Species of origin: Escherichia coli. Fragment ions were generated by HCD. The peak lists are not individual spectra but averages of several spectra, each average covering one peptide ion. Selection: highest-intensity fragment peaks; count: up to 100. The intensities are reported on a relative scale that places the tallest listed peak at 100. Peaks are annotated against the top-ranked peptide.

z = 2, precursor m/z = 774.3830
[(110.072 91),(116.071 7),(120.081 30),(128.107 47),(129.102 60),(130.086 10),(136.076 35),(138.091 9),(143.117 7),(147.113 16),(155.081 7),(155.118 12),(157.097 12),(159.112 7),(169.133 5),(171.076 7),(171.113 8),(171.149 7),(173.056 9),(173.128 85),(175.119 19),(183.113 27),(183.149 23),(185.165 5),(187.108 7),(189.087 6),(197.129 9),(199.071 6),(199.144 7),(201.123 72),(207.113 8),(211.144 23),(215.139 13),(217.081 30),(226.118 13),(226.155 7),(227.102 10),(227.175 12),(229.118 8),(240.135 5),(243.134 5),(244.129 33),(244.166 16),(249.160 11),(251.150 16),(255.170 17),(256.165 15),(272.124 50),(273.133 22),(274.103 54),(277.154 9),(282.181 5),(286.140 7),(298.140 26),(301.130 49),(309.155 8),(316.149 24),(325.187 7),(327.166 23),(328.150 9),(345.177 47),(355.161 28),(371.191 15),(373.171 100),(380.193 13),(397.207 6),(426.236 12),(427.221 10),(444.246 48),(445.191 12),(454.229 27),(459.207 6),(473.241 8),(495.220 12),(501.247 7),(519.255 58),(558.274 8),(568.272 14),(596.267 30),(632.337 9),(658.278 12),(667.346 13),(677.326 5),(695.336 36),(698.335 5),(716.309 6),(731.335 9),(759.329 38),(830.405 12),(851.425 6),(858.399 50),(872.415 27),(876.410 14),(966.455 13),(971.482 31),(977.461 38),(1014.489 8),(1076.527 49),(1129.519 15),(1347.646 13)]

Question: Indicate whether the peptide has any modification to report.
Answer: No modifications to list.

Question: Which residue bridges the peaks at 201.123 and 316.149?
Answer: They sit 115.026 apart, and that matches aspartate (D) (residue mass 115.027).

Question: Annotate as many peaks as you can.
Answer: 110.07 imm H | 136.08 imm Y | 173.13 a2+ | 183.11 b2-H2O+ | 201.12 b2+ | 256.17 internal GVV | 272.12 internal DGV | 274.10 internal TDG | 298.14 b3-H2O+ | 316.15 b3+ | 345.18 a4+ | 355.16 b4-H2O+ | 371.19 internal DGVV | 373.17 b4+ | 380.19 internal EIH | 445.19 internal VTDE | 454.23 b5-H2O+ | 459.21 internal TDEI | 495.22 internal DEIH | 501.25 y4-H2O+ | 519.26 y4+ | 632.34 y5+ | 858.40 y7-H2O+ | 876.41 y7+ | 977.46 y8+ | 1076.53 y9+ | 1347.65 y12+

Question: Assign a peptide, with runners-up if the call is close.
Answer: VTDGVVTDEIHYLS
Assignment confidence: almost certain

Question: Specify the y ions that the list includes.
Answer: y4, y5, y7, y8, y9 and y12.

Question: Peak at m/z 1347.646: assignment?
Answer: The peak at m/z 1347.646 is the ion y12+, which here means the last 12 residues (DGVVTDEIHYLS), charge 1+.